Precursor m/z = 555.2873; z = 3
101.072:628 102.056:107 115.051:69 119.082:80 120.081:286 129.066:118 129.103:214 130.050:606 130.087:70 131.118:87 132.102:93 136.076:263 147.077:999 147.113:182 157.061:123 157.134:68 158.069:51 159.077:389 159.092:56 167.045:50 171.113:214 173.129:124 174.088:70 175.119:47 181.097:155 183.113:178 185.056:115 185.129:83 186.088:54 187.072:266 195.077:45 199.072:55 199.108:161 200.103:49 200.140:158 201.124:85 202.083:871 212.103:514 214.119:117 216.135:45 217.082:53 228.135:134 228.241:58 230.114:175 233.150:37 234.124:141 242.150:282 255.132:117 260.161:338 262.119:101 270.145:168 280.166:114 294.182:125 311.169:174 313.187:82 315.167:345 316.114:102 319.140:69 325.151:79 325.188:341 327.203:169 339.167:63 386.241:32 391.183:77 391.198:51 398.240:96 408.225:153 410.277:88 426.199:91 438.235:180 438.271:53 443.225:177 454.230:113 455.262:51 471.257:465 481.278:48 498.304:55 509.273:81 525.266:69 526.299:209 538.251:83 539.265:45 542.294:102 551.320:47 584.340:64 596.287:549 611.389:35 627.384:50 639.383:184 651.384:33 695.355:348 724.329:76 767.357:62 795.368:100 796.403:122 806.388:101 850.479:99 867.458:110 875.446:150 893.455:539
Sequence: SNLQVTQPTVGMNFK [0.99]
Formula: C72H118N20O23S
Calculated monoisotopic mass: 1662.8399 Da
Error: +0.1 ppm
Share of listed intensity explained: 33%
Source protein: Small ribosomal subunit protein eS17 (Rps17, P63276)
Protein's organism: Mus musculus
Stretches of unproven order: S1-N2, T6-Q7
Annotated peaks:
147.113 → y1
294.182 → y2
408.225 → y3
539.265 → y4
596.287 → y5
695.355 → y6
796.403 → y7
893.455 → y8
202.083 → b2
315.167 → b3
443.225 → b4
542.294 → b5
129.103 → y1-H2O
130.087 → y1-NH3
391.198 → y3-NH3
875.446 → y8-H2O
185.056 → b2-NH3
426.199 → b4-NH3
525.266 → b5-NH3
174.088 → a2
455.262 → internal NLQV
101.072 → Q immonium
120.081 → F immonium

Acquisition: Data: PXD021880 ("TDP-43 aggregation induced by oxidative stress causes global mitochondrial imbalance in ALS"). Source organism: Mus musculus. Protein digestion was performed with trypsin. The spectra were recorded on Q Exactive HF. Fragment peaks have been charge-reduced to 1+ wherever their charge could be determined.